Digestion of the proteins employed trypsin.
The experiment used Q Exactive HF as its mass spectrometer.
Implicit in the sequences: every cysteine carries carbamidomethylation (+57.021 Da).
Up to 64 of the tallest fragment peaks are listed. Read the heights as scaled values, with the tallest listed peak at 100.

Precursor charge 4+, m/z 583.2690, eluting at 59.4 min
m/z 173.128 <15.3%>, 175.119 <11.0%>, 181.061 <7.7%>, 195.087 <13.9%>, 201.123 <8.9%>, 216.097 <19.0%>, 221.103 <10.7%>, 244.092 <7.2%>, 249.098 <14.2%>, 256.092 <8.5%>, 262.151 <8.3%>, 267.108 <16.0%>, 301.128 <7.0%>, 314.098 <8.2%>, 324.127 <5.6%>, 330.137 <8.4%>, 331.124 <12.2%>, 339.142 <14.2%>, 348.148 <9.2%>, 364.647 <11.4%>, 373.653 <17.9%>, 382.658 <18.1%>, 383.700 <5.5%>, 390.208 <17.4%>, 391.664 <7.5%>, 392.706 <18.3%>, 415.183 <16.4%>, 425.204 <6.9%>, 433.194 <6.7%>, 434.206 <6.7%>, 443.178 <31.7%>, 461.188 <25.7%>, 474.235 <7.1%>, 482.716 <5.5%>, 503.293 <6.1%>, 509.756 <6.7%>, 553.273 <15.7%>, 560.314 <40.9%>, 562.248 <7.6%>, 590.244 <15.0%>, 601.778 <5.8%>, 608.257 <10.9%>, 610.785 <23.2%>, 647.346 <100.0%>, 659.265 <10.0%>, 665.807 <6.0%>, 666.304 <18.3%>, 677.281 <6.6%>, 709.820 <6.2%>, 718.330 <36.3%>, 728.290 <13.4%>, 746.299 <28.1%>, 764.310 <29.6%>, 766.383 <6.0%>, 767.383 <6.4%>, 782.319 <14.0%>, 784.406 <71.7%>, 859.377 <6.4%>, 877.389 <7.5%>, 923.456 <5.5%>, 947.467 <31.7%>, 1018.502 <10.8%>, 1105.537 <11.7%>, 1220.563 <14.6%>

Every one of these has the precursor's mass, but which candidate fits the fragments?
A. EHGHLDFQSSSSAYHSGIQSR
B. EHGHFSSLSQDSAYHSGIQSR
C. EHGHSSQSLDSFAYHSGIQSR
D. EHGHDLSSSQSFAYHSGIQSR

B - EHGHFSSLSQDSAYHSGIQSR. Count the b and y ions that match: 18 for A, 24 for B, 15 for C and 15 for D.

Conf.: 99%
Peak labels: 173.128 -> int(SL-CO), 175.119 -> y1, 195.087 -> int(HG), 201.123 -> int(SL), 216.097 -> int(SQ), 244.092 -> int(QD), 249.098 -> b2-H2O, 262.151 -> y2, 267.108 -> b2, 301.128 -> int(YH), 324.127 -> b3, 331.124 -> int(SQD), 339.142 -> b6-H2O²⁺, 348.148 -> b6²⁺, 382.658 -> b7-H2O²⁺, 383.700 -> y7-H2O²⁺, 390.208 -> y3, 391.664 -> b7²⁺, 392.706 -> y7²⁺, 433.194 -> a4, 443.178 -> b4-H2O, 461.188 -> b4, 474.235 -> y8²⁺, 482.716 -> b9-H2O²⁺, 503.293 -> y4, 509.756 -> y9²⁺, 553.273 -> y10²⁺, 560.314 -> y5, 590.244 -> b5-H2O, 601.778 -> y11-H2O²⁺, 608.257 -> b5, 610.785 -> y11²⁺, 647.346 -> y6, 665.807 -> y12-H2O²⁺, 666.304 -> y12-NH3²⁺, 677.281 -> b6-H2O, 709.820 -> y13-NH3²⁺, 718.330 -> y13²⁺, 764.310 -> b7-H2O, 767.383 -> y7-NH3, 782.319 -> b7, 784.406 -> y7, 877.389 -> b8-H2O, 947.467 -> y8, 1018.502 -> y9, 1105.537 -> y10, 1220.563 -> y11